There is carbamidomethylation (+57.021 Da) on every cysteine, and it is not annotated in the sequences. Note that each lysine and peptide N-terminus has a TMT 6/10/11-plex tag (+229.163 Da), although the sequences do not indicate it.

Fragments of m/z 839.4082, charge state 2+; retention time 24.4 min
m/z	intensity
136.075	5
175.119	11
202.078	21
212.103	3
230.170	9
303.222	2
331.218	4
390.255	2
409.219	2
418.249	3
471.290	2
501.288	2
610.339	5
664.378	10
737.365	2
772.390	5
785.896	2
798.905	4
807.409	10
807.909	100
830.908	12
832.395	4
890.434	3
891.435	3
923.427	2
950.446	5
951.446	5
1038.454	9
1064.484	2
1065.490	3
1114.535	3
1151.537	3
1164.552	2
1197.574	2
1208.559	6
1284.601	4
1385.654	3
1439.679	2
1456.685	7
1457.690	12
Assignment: TSM[+15.9949]YNGDNVYLR
Chance of being right: 0.60
Precursor neutral mass: 1676.802 Da
Fragment assignments: 136.075 = immonium Y | 175.119 = y1 | 230.170 = tag ion | 303.222 = a1 | 331.218 = b1 | 390.255 = a2 | 418.249 = b2 | 501.288 = b3-64 | 664.378 = y5 | 807.409 = parent-64^2 | 830.908 = parent-17^2 | 950.446 = b7-64 | 951.446 = b7-64+i | 1064.484 = b8-64 | 1065.490 = b8-64+i

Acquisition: The analysed material came from Chryseobacterium sp. P567. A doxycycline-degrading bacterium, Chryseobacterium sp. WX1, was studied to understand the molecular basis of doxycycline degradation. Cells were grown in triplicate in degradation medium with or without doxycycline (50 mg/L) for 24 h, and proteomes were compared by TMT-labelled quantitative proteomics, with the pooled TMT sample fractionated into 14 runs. Peptides were generated by digestion with trypsin. MS instrument: Orbitrap Exploris 480 | fragmentation: HCD.